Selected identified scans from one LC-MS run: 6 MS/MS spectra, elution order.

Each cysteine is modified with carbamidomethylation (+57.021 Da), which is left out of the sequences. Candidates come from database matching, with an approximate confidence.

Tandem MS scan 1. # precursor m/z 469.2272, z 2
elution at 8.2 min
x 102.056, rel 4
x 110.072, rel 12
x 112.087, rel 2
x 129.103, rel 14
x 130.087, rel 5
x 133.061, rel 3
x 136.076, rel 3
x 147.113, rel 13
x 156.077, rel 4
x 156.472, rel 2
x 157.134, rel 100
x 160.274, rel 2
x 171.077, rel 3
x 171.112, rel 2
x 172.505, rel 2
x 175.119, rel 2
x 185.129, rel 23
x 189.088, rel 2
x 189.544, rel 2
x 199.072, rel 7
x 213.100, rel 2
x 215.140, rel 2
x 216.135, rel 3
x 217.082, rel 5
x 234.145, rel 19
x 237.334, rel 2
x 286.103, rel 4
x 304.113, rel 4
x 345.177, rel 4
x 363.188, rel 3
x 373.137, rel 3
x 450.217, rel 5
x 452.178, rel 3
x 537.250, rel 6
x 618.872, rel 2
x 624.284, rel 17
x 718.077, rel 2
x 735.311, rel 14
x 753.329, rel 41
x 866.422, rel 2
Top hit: AIESSSESK
ID confidence: high
Bond coverage: 8 of 8
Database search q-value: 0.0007
Peak identities:
mz,ion
157.134,a2
753.329,y7
185.129,b2
234.145,y2
624.284,y6
129.103,y1-H2O
735.311,y7-H2O
147.113,y1
199.072,int ES-H2O
537.250,y5
450.217,y4
217.082,int ES
130.087,y1-NH3
345.177,y3-H2O
304.113,int ESS
102.056,immonium E
286.103,int ESS-H2O
363.188,y3
216.135,y2-H2O
866.422,y8
189.088,int ES-CO

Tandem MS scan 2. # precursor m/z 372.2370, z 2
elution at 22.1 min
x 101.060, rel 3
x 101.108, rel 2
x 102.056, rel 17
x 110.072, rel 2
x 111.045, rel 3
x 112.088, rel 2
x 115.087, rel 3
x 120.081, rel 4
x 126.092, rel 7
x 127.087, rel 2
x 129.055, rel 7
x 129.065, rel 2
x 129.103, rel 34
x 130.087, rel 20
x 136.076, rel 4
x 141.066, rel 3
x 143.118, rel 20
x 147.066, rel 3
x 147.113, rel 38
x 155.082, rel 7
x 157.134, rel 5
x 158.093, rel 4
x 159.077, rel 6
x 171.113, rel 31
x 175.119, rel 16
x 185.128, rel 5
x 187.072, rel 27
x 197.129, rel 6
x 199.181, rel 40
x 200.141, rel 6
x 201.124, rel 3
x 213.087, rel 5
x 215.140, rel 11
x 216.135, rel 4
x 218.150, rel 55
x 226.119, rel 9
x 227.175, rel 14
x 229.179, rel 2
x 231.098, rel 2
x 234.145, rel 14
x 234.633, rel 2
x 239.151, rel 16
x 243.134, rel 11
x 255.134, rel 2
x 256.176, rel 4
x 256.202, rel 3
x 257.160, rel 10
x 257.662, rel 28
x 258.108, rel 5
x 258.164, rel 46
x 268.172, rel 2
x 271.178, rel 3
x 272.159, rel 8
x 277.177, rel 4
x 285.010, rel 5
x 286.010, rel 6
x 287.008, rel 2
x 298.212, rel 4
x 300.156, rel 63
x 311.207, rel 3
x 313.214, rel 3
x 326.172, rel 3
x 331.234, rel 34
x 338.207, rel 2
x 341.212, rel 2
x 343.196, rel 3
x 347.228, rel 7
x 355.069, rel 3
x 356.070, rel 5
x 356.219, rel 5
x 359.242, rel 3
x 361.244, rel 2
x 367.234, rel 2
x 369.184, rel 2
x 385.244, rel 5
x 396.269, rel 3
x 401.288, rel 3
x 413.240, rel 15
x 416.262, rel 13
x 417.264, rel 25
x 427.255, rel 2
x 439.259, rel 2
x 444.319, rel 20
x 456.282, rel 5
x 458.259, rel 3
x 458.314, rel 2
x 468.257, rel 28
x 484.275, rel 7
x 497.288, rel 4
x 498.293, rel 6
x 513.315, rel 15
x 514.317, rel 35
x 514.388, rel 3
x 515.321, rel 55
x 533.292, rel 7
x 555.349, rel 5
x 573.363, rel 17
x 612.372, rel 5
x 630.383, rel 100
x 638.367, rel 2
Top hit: LGEILAK
ID confidence: high
Bond coverage: 6 of 6
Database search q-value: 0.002
Peak identities:
mz,ion
630.383,y6
300.156,b3
218.150,y2
147.113,y1
331.234,y3
129.103,y1-H2O
171.113,b2
143.118,a2
130.087,y1-NH3
444.319,y4
573.363,y5
102.056,immonium E
413.240,b4
272.159,a3
200.141,y2-H2O
385.244,a4
612.372,y6-H2O
356.219,int EIL
555.349,y5-H2O
298.212,int ILA
201.124,y2-NH3
338.207,int EIL-H2O
427.255,int EILA
101.108,immonium K

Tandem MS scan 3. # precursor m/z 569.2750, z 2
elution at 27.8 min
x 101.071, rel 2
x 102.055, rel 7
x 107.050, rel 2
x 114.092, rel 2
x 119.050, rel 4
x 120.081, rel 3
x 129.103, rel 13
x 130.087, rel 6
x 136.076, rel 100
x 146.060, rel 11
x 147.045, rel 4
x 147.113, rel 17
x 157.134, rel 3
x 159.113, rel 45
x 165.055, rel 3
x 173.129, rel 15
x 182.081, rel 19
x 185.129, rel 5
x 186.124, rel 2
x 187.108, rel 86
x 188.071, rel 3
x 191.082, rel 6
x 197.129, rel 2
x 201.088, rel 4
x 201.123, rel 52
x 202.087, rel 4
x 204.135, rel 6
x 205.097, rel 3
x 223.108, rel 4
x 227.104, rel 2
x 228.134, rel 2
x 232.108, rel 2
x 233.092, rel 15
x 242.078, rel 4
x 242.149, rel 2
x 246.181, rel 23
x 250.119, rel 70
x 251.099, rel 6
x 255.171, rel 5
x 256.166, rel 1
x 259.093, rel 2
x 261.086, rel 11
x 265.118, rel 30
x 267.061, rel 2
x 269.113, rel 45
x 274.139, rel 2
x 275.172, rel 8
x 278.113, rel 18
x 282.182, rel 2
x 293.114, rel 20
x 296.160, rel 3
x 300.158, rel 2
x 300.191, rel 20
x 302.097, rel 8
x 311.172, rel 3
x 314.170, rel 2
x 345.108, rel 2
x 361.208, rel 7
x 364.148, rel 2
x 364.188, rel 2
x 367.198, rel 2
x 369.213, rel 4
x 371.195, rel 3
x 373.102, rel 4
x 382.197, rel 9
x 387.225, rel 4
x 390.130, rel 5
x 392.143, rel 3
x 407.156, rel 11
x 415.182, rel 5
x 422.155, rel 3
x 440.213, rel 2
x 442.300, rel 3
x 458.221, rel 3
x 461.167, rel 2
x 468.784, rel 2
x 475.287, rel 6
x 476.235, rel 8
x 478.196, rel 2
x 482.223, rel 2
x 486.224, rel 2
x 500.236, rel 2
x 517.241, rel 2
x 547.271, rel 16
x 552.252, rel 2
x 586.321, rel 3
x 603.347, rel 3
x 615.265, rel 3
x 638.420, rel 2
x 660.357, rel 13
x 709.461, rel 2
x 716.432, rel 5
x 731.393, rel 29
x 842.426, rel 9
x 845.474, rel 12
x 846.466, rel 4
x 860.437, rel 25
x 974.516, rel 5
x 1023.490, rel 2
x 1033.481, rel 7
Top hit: NYEALADDVK
ID confidence: high
Bond coverage: 9 of 9
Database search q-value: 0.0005
Peak identities:
mz,ion
136.076,immonium Y
250.119,a2
731.393,y7
860.437,y8
246.181,y2
278.113,b2
147.113,y1
547.271,y5
660.357,y6
129.103,y1-H2O
407.156,b3
261.086,b2-NH3
842.426,y8-H2O
476.235,y4
302.097,int ADD
361.208,y3
102.055,immonium E
130.087,y1-NH3
390.130,b3-NH3
415.182,int LADD
296.160,int EAL-H2O
458.221,y4-H2O
371.195,int ALAD
1023.490,y9
314.170,int EAL
300.158,int LAD
274.139,y5^2
364.148,int YEA
461.167,b4-NH3
478.196,b4
256.166,int ALA

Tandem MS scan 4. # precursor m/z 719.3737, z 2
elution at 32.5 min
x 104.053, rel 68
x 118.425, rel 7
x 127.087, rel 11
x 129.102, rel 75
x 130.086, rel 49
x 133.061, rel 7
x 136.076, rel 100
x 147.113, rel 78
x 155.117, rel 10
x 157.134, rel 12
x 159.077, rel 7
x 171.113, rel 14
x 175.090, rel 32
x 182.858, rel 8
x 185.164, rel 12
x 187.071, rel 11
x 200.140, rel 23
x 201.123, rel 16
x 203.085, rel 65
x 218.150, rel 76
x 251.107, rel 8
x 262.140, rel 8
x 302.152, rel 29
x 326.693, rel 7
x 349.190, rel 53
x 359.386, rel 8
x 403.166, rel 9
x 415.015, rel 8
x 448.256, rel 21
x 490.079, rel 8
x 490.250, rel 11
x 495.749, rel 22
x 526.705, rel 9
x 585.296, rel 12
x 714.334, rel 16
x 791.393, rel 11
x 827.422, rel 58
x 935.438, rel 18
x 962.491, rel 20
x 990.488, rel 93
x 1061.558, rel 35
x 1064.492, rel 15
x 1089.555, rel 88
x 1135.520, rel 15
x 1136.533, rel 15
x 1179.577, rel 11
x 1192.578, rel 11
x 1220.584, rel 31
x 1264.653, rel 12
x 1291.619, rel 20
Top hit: ALREDELYVMAK
ID confidence: high
Bond coverage: 7 of 11
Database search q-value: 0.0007
Peak identities:
mz,ion
136.076,immonium Y
990.488,b8
1089.555,b9
147.113,y1
218.150,y2
129.102,y1-H2O
104.053,immonium M
203.085,int MA
827.422,b7
349.190,y3
130.086,y1-NH3
1061.558,a9
175.090,int MA-CO
1220.584,b10
302.152,int VMA
200.140,y2-H2O
495.749,b8^2
448.256,y4
1291.619,b11
962.491,a8
201.123,y2-NH3
714.334,b6
585.296,b5
157.134,a2

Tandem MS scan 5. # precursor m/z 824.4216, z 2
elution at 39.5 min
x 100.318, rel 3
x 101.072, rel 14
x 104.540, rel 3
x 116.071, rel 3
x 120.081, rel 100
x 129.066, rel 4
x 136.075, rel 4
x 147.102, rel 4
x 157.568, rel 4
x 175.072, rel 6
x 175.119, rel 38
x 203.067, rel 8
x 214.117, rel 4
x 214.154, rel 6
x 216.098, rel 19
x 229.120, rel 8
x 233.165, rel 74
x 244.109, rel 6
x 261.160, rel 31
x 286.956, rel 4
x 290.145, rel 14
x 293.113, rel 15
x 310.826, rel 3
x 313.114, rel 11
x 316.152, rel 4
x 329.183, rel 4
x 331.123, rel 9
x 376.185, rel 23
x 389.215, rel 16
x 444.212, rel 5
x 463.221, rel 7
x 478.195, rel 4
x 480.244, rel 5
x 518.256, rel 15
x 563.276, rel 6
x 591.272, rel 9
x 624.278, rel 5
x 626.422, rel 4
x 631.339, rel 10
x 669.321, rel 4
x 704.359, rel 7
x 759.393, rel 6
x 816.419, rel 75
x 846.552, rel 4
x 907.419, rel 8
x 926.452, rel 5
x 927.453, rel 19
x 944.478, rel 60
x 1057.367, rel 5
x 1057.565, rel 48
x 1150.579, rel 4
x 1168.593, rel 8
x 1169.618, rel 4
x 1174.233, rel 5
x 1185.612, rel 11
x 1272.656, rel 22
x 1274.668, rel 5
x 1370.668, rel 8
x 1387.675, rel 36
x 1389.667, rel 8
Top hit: FLDSQLQGQLEVDR
ID confidence: high
Bond coverage: 12 of 13
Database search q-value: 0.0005
Peak identities:
mz,ion
120.081,immonium F
816.419,y7
233.165,a2
944.478,y8
1057.565,y9
175.119,y1
1387.675,y12
261.160,b2
376.185,b3
1272.656,y11
927.453,y8-NH3
216.098,int SQ
389.215,y3
518.256,y4
290.145,y2
101.072,immonium Q
313.114,int DSQ-H2O
1185.612,y10
631.339,y5
591.272,b5
331.123,int DSQ
1370.668,y12-NH3
1168.593,y10-NH3
203.067,int DS
229.120,int LD
704.359,b6
463.221,b4
759.393,y6
175.072,int DS-CO
926.452,y8-H2O
329.183,int SQL
316.152,int LDS

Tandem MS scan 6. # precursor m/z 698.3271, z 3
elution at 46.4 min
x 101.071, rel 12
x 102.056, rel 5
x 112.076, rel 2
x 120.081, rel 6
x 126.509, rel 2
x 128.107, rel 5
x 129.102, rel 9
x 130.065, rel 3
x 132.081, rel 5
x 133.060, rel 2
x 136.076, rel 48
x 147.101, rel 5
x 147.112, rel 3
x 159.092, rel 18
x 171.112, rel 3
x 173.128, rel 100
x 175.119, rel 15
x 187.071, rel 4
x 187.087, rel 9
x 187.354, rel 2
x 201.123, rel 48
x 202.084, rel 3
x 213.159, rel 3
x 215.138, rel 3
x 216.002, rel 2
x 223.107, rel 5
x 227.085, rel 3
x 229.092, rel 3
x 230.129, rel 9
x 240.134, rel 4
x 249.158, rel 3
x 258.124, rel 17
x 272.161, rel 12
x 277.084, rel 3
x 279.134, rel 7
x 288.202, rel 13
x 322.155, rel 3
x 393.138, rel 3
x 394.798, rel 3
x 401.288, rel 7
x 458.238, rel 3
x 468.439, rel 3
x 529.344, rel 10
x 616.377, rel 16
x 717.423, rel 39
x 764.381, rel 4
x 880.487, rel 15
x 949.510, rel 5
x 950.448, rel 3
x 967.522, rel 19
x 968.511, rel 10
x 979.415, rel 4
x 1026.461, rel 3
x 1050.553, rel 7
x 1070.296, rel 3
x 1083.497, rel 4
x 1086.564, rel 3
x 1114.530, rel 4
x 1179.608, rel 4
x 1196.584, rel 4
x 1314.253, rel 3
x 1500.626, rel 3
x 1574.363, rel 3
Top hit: TVAWYDNEM[Oxidation]SYTSQLIR
ID confidence: high
Bond coverage: 12 of 16
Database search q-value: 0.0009
Peak identities:
mz,ion
173.128,a2
136.076,immonium Y
201.123,b2
717.423,y6
967.522,y8
159.092,immonium W
258.124,int AW
616.377,y5
880.487,y7
175.119,y1
288.202,y2
101.071,immonium Q
272.161,b3
529.344,y4
230.129,int AW-CO
1050.553,y9-CH4SO
401.288,y3
949.510,y8-H2O
102.056,immonium E
979.415,b8
277.084,int EM[Oxidation]
393.138,int YDN
458.238,b4
171.112,int VA
1500.626,b13-CH4SO

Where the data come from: The proteins were cleaved with trypsin. For these measurements the instrument was Q Exactive HF and fragmentation was done by HCD.